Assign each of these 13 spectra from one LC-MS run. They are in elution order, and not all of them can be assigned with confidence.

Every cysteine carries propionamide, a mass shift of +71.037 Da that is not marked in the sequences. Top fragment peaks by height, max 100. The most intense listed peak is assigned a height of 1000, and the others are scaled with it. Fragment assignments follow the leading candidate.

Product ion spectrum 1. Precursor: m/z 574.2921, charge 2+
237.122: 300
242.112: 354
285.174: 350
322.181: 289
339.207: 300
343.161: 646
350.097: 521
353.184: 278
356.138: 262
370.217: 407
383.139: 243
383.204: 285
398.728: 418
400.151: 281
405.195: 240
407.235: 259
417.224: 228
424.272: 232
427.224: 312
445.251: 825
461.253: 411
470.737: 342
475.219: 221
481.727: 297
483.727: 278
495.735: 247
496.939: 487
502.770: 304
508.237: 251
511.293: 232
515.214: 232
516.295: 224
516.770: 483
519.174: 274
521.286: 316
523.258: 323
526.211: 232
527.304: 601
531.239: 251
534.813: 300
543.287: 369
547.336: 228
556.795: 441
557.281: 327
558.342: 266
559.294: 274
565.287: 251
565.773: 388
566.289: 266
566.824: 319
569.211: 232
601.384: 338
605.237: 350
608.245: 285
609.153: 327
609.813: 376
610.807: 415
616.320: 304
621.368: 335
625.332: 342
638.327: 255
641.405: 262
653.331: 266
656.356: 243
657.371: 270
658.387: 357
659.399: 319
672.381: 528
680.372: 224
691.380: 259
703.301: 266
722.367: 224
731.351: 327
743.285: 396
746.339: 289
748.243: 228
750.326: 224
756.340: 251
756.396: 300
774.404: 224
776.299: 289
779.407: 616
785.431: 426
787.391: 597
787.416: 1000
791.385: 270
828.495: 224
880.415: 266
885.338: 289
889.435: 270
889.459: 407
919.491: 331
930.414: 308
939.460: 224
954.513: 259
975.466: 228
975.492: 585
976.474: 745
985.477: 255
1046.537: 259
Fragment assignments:
242.11 b3-H2O
343.16 b4-H2O
445.25 y4
558.34 y5
565.29 prec-H2O++
565.77 prec-NH3++
672.38 y6
787.42 y7
975.49 y9
1046.54 y10
Candidates:
#1 TASTN[+0.9840]NIAQAR: 0.95
Formula: C45H78N16O19
Measured neutral mass: 1146.570 Da

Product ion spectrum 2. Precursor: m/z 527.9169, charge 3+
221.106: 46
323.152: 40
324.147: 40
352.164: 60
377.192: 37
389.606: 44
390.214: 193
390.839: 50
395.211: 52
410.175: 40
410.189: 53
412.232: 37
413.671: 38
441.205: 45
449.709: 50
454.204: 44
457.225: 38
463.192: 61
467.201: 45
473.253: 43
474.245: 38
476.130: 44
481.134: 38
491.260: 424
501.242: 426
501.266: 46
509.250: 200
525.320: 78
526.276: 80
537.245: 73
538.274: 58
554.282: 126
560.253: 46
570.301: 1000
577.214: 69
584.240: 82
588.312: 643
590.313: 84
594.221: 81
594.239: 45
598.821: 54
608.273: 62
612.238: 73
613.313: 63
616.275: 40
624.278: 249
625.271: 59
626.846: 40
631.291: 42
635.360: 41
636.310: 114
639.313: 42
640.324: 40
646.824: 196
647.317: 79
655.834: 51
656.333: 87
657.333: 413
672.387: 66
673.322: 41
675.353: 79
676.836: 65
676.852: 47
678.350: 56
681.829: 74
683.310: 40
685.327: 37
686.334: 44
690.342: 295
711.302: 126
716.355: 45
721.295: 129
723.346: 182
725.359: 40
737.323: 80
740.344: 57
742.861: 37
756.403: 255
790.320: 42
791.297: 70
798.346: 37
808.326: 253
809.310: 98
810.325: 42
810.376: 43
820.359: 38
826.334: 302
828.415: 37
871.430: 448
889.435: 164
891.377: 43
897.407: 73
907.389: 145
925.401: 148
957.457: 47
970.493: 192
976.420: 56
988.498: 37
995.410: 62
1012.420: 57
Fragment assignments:
352.16 HVD internal
390.21 y3
413.67 b8++
454.20 b9-H2O++
473.25 y4-H2O
491.26 y4
554.28 y10++
570.30 y5-H2O
584.24 a6
588.31 y5
612.24 b6
646.82 y12++
657.33 y6
681.83 y13-NH3++
683.31 a7
690.34 y13++
711.30 b7
756.40 y7
808.33 b8-H2O
809.31 b8-NH3
826.33 b8
871.43 y8
897.41 a9
907.39 b9-H2O
925.40 b9
970.49 y9
976.42 b10-H2O
Candidates:
#1 DSSGQHVDVS[-18.0106]PTSQR: 0.85
Formula: C63H100N22O26
Measured neutral mass: 1580.729 Da

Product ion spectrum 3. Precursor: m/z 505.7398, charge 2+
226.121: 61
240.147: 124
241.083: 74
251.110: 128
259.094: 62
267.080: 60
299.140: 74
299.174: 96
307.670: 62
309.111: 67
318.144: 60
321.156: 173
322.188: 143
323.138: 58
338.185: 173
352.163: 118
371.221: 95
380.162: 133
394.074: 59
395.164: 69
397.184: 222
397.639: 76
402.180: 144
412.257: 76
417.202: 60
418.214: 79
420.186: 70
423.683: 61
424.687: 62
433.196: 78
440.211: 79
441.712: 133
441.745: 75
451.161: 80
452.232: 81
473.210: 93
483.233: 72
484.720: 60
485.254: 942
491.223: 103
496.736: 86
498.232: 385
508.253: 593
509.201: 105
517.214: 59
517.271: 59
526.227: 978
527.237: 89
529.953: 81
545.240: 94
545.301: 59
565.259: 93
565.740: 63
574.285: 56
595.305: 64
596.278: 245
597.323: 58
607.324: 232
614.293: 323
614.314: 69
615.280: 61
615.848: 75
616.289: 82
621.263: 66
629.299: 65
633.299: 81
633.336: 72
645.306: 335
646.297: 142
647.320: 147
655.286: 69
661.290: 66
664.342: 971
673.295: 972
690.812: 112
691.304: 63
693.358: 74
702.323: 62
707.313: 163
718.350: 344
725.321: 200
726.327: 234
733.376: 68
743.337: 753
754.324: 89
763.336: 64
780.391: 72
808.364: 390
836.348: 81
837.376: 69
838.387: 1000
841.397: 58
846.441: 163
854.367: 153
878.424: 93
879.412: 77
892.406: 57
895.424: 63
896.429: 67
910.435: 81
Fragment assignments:
240.15 a2
299.14 y4-NH3++
321.16 y2-NH3
338.19 y2
380.16 b3-NH3
397.18 b3
441.71 y6-NH3++
485.25 y3
496.74 prec-H2O++
498.23 a4
509.20 b4-NH3
526.23 b4
596.28 y4-H2O
614.29 y4
655.29 b5-H2O
673.30 b5
725.32 y5-H2O
743.34 y5
Candidates:
#1 [-18.0106]-EREEFYR: 0.70
Measured neutral mass: 1009.465 Da

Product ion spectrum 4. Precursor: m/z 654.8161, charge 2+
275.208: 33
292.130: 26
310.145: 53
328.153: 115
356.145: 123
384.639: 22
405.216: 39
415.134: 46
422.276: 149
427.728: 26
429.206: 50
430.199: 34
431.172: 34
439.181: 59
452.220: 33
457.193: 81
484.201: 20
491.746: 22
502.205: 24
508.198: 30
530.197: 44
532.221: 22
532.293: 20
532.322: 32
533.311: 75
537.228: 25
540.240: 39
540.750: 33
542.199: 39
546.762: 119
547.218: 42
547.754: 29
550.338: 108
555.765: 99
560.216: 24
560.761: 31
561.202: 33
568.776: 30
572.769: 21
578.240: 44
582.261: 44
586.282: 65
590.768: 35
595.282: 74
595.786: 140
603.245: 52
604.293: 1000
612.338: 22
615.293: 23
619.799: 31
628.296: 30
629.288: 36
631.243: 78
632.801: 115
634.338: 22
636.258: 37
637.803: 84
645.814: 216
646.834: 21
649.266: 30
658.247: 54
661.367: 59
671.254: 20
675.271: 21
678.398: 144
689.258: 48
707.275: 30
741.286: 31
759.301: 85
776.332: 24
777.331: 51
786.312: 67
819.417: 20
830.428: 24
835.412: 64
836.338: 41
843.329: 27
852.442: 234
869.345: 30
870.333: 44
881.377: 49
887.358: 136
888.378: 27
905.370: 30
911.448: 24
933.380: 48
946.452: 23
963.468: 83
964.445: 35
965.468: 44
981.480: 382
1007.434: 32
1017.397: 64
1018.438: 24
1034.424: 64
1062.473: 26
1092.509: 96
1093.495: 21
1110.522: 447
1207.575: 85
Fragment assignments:
275.21 y2
310.15 b3-H2O
328.15 b3
356.15 PEE internal
422.28 y3
431.17 CQQ internal
439.18 b4-H2O
457.19 b4
532.32 y4-H2O
533.31 y4-NH3
546.76 y8-H2O++
550.34 y4
555.77 y8++
560.22 ECQQ internal
572.77 b9-H2O++
578.24 CQQF internal
595.28 y9-H2O++
595.79 y9-NH3++
603.25 a5
604.29 y9++
631.24 b5
645.81 prec-H2O++
658.25 PEECQ internal
661.37 y5-NH3
678.40 y5
741.29 b6-H2O
759.30 b6
786.31 PEECQQ internal
835.41 y6-NH3
852.44 y6
869.35 b7-H2O
870.33 b7-NH3
887.36 b7
963.47 y7-H2O
964.45 y7-NH3
981.48 y7
1017.40 b8-NH3
1034.42 b8
1092.51 y8-H2O
1093.50 y8-NH3
1110.52 y8
1207.58 y9
Candidates:
#1 TPEECQQFKK: 0.99
Formula: C56H89N15O19S
Measured neutral mass: 1307.618 Da

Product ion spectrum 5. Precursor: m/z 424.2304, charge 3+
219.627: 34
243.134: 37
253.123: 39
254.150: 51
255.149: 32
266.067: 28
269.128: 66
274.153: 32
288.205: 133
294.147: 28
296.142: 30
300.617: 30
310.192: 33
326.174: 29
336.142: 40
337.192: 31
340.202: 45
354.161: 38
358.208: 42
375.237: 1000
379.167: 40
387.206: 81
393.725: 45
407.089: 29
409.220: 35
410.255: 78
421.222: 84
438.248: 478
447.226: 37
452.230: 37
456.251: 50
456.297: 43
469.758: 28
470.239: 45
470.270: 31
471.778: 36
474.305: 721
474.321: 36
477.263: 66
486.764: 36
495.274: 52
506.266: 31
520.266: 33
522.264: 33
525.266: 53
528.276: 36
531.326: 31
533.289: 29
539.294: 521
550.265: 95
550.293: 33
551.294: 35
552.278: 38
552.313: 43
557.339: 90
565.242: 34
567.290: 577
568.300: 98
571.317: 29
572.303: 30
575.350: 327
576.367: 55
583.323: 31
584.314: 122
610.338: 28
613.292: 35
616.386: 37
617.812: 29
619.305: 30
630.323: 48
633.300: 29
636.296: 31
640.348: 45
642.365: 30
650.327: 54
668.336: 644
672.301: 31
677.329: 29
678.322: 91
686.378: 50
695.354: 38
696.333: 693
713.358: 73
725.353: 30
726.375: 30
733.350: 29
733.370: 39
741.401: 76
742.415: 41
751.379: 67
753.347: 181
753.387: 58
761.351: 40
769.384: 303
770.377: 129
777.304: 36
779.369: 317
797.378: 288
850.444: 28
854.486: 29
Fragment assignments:
219.63 b4++
254.15 a3
288.21 y2
358.21 y3-NH3
375.24 y3
410.26 a4
421.22 b4-NH3
438.25 b4
456.30 y4-H2O
474.31 y4
486.76 y8-NH3++
495.27 y8++
528.28 IREE internal
539.29 a5
550.27 b5-NH3
557.34 y5-H2O
567.29 b5
571.32 y10-H2O++
575.35 y5
668.34 a6
678.32 b6-H2O
686.38 y6-H2O
696.33 b6
769.38 a7
779.37 b7-H2O
797.38 b7
Candidates:
#1 E[-18.0106]GIREETVSLR: 0.40
#2 EGIRE[-18.0106]ETVSLR: 0.25
#3 EGIREE[-18.0106]TVSLR: 0.15
Same sequence; the site is what is uncertain.
Measured neutral mass: 1269.669 Da

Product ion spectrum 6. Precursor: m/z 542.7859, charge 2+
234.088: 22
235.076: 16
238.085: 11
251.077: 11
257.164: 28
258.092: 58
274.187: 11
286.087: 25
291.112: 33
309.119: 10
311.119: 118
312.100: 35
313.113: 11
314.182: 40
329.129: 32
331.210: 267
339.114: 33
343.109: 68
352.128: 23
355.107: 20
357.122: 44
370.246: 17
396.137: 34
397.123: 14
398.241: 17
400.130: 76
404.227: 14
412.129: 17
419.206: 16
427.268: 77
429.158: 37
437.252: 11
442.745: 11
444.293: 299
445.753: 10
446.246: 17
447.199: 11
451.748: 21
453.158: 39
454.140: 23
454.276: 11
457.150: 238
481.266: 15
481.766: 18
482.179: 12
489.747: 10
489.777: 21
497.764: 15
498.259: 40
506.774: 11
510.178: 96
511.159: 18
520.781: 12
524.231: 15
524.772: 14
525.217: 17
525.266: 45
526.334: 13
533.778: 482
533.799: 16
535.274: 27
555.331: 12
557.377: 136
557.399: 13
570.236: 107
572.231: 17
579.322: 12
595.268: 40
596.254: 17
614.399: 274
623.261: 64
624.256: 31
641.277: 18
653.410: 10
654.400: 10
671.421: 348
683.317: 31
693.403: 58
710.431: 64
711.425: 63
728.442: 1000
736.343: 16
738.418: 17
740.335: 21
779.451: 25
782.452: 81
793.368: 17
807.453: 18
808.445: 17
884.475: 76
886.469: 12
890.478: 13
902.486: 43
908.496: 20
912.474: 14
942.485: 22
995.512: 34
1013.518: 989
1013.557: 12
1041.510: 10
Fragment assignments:
257.16 y2-NH3
258.09 Q[-17.0265]C-CO internal
274.19 y2
286.09 Q[-17.0265]C internal
314.18 y3-NH3
329.13 a3
331.21 y3
339.11 b3-H2O
343.11 Q[-17.0265]CG internal
357.12 b3
396.14 b4-H2O
400.13 Q[-17.0265]CGG internal
427.27 y4-NH3
444.29 y4
451.75 y9++
453.16 b5-H2O
454.14 b5-NH3
510.18 b6-H2O
511.16 b6-NH3
533.78 prec-H2O++
557.38 y5
614.40 y6
623.26 b7-H2O
641.28 b7
654.40 y7-NH3
671.42 y7
728.44 y8
736.34 b8-H2O
793.37 b9-H2O
902.49 y9
1013.52 y10
Candidates:
#1 AQ[-17.0265]CGGGLLGVR: 0.75
Measured neutral mass: 1083.557 Da

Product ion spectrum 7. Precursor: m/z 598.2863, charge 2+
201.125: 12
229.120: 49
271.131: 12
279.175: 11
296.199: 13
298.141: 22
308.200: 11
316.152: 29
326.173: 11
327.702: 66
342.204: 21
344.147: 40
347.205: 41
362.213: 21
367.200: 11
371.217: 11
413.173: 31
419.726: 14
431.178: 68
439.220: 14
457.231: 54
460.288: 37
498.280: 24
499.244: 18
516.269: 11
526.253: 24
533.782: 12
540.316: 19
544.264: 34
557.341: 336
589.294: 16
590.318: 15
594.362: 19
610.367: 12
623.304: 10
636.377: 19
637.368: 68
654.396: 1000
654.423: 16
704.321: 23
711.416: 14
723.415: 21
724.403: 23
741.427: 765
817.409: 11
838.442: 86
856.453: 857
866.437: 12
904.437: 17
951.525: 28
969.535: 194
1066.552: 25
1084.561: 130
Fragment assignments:
344.15 y6-NH3++
526.25 y9++
589.29 y5
704.32 y6
817.41 y7
904.44 y8
Candidates:
#1 SGFSLDN[+0.9840]GELR: 0.75
Measured neutral mass: 1194.558 Da

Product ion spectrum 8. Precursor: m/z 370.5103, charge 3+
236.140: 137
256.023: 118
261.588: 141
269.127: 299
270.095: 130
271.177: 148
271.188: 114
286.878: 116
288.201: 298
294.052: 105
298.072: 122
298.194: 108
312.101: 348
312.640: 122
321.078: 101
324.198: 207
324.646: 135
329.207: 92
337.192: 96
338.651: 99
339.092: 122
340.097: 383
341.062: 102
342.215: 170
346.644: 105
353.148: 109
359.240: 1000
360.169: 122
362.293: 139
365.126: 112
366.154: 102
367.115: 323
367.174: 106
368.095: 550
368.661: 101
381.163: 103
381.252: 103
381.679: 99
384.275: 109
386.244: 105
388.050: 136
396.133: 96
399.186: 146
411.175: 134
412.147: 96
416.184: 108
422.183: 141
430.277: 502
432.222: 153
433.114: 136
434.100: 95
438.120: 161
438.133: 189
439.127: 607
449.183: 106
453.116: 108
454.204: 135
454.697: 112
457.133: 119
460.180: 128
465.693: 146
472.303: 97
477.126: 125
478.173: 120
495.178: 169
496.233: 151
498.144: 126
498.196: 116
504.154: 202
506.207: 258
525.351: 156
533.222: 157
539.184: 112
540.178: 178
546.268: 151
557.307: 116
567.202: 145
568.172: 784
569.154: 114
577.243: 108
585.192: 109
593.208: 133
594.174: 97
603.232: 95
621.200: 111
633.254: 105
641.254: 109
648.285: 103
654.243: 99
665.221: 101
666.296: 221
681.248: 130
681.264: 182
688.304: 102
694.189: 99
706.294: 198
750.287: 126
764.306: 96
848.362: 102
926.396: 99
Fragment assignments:
271.18 y2-NH3
288.20 y2
339.09 a3
342.22 y3-NH3
359.24 y3
430.28 y4
438.12 b4
454.20 y8-H2O++
454.70 y8-NH3++
Candidates:
#1 ALEAELAALR plus an iron(III) ion in place of three protons (+52.911 Da), site not determined: 0.40
Measured neutral mass: 1108.509 Da

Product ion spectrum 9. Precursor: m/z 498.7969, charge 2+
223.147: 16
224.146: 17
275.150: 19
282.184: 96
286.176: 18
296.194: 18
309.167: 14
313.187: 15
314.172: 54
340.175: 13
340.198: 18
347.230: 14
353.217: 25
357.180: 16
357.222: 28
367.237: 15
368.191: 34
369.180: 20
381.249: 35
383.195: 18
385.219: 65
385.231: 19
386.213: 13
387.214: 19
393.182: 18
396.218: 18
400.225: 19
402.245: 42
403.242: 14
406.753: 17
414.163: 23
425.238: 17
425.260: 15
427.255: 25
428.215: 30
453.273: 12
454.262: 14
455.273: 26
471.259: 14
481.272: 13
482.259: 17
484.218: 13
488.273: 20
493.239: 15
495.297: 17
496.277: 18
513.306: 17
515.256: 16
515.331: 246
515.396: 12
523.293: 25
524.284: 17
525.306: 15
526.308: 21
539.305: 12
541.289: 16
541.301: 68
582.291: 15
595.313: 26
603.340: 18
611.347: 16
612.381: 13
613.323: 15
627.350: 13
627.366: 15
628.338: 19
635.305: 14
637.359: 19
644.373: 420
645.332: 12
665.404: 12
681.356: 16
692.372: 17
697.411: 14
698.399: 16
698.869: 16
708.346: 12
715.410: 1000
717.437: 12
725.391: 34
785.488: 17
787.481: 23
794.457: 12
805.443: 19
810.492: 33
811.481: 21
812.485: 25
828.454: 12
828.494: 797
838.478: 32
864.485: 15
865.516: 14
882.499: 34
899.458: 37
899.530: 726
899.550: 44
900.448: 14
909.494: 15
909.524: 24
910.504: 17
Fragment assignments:
282.18 b3
314.17 y5-NH3++
353.22 b4
357.18 ELN internal
385.22 y3-NH3
402.25 y3
427.26 LAEL internal
428.22 AELN internal
482.26 b5
515.33 y4
627.35 y5-NH3
644.37 y5
715.41 y6
805.44 b8-NH3
810.49 y7-H2O
828.49 y7
882.50 y8-NH3
899.53 y8
Candidates:
#1 PALAELNLR: 0.99
Formula: C44H77N13O13
Measured neutral mass: 995.579 Da

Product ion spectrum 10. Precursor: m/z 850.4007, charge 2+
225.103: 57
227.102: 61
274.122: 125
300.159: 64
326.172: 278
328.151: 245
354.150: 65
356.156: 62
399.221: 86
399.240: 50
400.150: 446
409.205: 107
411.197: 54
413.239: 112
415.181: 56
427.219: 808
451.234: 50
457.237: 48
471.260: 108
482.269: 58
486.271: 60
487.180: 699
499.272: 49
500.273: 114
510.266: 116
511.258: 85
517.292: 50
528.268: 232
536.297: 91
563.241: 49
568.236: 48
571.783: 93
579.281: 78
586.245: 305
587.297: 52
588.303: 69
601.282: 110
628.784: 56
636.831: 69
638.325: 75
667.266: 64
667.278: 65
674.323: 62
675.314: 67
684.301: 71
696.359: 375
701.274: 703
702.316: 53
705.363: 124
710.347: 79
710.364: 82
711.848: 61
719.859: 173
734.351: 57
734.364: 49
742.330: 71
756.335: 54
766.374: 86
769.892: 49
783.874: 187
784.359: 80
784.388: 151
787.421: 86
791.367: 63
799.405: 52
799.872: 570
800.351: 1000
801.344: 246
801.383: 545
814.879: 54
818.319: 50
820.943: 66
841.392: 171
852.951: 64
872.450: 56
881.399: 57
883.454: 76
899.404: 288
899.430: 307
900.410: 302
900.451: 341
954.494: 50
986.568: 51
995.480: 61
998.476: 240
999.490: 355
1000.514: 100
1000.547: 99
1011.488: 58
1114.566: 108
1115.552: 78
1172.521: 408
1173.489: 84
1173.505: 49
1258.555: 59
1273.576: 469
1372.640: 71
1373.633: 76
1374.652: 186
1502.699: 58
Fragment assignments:
227.10 PE internal
274.12 CV internal
300.16 a3
326.17 PEV internal
328.15 b3
400.15 y3
409.21 b4-H2O
413.24 VVVD internal
427.22 b4
487.18 y4
500.27 a5
528.27 b5
568.24 y5-H2O
586.25 y5
674.32 a6
684.30 b6-H2O
701.27 y6
702.32 b6
710.35 b13-H2O++
742.33 y13-H2O++
783.87 b14++
799.87 y14++
800.35 y7
801.38 b7
841.39 prec-H2O++
872.45 a8
881.40 y8-H2O
899.40 y8
900.41 y8 13C
900.45 b8
998.48 y9
1172.52 y10
1273.58 y11
1372.64 y12
1373.63 y12 13C
Candidates:
#1 TPEVTCVVVDVSHED: 0.99
Formula: C71H114N18O28S
Measured neutral mass: 1698.787 Da

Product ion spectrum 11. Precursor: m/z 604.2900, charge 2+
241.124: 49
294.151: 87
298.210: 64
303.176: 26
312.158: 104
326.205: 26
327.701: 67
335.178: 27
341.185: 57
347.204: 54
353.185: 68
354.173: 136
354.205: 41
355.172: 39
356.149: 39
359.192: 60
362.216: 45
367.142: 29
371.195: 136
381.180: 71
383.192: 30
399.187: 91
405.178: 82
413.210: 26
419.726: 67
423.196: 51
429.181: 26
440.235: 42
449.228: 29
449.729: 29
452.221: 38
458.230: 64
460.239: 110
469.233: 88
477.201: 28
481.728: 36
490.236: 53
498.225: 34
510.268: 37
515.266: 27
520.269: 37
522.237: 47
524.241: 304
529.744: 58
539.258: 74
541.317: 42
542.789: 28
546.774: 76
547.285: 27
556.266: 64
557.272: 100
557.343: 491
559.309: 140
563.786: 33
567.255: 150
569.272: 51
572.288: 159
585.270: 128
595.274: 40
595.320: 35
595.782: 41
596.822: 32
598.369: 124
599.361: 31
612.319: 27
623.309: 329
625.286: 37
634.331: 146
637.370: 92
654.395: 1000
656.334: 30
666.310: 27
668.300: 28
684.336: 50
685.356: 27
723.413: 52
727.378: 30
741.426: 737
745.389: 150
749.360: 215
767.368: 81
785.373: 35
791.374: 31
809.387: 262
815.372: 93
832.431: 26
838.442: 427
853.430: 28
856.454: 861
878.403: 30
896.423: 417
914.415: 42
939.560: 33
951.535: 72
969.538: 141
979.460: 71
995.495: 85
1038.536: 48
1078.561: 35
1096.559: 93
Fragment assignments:
294.15 y2
312.16 b3
359.19 y3-CH4SO
371.20 a4
381.18 b4-H2O
399.19 b4
405.18 y3-H2O
423.20 y3
460.24 y4-CH4SO
477.20 VTEM[+15.9949] internal
490.24 y8++
524.24 y4
546.77 y9++
557.27 a5
559.31 y5-CH4SO
567.26 b5-H2O
572.29 prec-CH4SO++
585.27 b5
595.27 prec-H2O++
595.78 prec-NH3++
623.31 y5
684.34 b6
745.39 y6-CH4SO
767.37 b7-H2O
785.37 b7
791.37 y6-H2O
809.39 y6
878.40 y7-H2O
896.42 y7
914.42 b8
979.46 y8
Candidates:
#1 DLT[-18.0106]SWVTEM[+15.9949]K: 0.85
Formula: C53H82N12O18S
Measured neutral mass: 1206.565 Da

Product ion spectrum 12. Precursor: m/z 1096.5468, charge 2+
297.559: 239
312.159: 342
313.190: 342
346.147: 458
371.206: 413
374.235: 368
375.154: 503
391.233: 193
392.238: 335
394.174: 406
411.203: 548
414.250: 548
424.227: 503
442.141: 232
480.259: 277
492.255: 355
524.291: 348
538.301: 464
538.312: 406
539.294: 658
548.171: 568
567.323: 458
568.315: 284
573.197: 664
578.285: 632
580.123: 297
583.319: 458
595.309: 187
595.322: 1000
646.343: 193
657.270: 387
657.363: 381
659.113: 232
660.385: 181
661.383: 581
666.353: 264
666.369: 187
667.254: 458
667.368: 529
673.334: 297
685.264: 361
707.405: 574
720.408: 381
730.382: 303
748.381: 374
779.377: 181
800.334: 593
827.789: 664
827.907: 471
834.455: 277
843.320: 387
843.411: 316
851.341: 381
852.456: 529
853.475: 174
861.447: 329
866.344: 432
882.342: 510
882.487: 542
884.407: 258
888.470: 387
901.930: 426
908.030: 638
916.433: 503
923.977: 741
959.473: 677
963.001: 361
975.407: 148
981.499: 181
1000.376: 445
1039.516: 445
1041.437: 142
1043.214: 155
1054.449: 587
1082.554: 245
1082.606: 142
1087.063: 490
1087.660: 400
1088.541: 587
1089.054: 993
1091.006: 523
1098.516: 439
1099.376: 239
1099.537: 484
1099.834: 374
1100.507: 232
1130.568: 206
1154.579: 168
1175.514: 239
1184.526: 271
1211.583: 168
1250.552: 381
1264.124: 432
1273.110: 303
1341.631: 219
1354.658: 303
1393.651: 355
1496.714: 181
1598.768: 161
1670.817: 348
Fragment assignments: no assignments
Candidates: unassigned
Measured neutral mass: 2191.079 Da

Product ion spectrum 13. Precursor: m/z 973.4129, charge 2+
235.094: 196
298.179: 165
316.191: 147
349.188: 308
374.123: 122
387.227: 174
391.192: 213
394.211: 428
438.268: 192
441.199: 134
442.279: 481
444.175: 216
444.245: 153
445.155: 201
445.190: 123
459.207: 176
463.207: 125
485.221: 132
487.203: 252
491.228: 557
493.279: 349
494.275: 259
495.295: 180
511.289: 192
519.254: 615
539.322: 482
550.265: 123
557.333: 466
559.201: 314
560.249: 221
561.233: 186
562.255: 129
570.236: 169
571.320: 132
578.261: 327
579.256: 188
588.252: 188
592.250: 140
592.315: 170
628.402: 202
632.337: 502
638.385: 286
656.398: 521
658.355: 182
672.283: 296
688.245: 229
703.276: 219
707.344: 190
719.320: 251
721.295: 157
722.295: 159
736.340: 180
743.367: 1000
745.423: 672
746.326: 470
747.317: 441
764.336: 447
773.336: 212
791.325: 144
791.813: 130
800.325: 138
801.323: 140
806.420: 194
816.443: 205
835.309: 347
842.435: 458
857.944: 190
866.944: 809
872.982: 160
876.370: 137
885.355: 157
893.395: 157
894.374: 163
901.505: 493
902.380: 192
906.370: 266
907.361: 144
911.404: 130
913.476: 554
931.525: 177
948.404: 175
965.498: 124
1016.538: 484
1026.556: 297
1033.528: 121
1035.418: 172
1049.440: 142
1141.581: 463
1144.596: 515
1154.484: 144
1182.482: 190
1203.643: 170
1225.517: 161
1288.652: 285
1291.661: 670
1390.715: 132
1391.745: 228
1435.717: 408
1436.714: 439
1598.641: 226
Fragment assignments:
235.09 y2
445.19 y4-H2O
463.21 y4
491.23 b5
550.27 a6
560.25 b6-H2O
561.23 b6-NH3
578.26 b6
592.25 y5
703.28 y6-H2O
721.30 y6
736.34 a7
746.33 b7-H2O
747.32 b7-NH3
764.34 b7
893.40 b8-H2O
894.37 b8-NH3
906.37 y8
911.40 b8
1035.42 y9
1154.48 b10
1182.48 y10
1225.52 b11
1598.64 b14
Candidates:
#1 ASAFNSWFENAEEDLTD: 0.99
Formula: C85H116N20O33
Measured neutral mass: 1944.811 Da

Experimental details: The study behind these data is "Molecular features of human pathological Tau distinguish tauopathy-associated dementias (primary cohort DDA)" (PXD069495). Species: Homo sapiens. Experimental condition: material: cerebral cortex; clinical group: Alzheimer disease; extract: sarkosyl-insoluble fraction. The protease here was trypsin. The data come from timsTOF Pro.